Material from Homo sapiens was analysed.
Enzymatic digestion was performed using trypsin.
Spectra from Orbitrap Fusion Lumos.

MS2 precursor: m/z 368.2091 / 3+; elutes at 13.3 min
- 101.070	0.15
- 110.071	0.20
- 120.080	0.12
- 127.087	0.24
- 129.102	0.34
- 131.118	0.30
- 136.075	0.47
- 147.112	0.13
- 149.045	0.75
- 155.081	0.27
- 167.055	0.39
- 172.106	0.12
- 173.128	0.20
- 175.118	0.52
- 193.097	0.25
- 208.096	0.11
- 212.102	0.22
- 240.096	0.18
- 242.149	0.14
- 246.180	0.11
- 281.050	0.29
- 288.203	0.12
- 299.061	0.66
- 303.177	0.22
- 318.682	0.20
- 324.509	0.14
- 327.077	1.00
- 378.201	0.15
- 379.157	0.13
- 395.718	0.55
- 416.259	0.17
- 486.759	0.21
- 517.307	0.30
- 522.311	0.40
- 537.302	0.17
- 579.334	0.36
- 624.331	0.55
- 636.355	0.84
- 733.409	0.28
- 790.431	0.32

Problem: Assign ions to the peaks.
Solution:
y1 +R 175.118
y2 +L 288.203
y4 +PH 522.311
y5 +G 579.334
y6 +G 636.355
y6^2 318.682
y7 +P 733.409
y8 +G 790.431
y8^2 395.718
b2 +IQ 242.149
GPG internal 212.102
imm Q 101.070
imm H 110.071

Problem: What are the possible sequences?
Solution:
#1 IQAGPGGPHLR (99%)